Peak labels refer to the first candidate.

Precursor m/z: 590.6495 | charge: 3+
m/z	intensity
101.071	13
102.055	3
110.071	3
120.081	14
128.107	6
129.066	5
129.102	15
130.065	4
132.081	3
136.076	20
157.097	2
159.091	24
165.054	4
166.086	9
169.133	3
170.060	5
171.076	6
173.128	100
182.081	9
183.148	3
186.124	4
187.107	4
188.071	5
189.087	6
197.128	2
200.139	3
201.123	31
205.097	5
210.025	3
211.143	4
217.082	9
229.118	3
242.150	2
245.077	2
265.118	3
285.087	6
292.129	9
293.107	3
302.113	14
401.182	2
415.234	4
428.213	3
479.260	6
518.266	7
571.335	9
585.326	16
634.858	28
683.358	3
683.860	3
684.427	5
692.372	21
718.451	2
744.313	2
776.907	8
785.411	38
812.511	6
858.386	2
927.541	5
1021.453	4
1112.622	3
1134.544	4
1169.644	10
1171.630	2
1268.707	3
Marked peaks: imm. Q (101.071) | internal VG-CO (129.102) | internal VG (157.097) | imm. W (159.091) | a2+ (173.128) | internal PL-CO (183.148) | b2+ (201.123) | y1+ (205.097) | internal PL (211.143) | internal WD (302.113) | internal VWD (401.182) | y3+ (415.234) | y4+ (571.335) | y10++ (585.326) | y11++ (634.858) | y12-NH3++ (683.860) | y12++ (692.372) | y13++ (785.411) | y6+ (812.511) | y7+ (927.541) | y9+ (1112.622) | y10+ (1169.644) | y11+ (1268.707)
ID: TVWDVGGQDKIRPLW [99%]
PTMs: none | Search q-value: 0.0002 | Measured neutral mass: 1768.927 Da

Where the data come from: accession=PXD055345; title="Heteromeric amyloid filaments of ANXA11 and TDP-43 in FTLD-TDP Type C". Sample species: Homo sapiens. Sample conditions: material: prefrontal cortex, sarkosyl-insoluble filament extract; clinical group: FTLD-TDP type C; extract: sarkosyl-insoluble, chymotrypsin digest; fraction: 2. Proteolysis: chymotrypsin. Spectra were recorded on Q Exactive Plus using HCD fragmentation.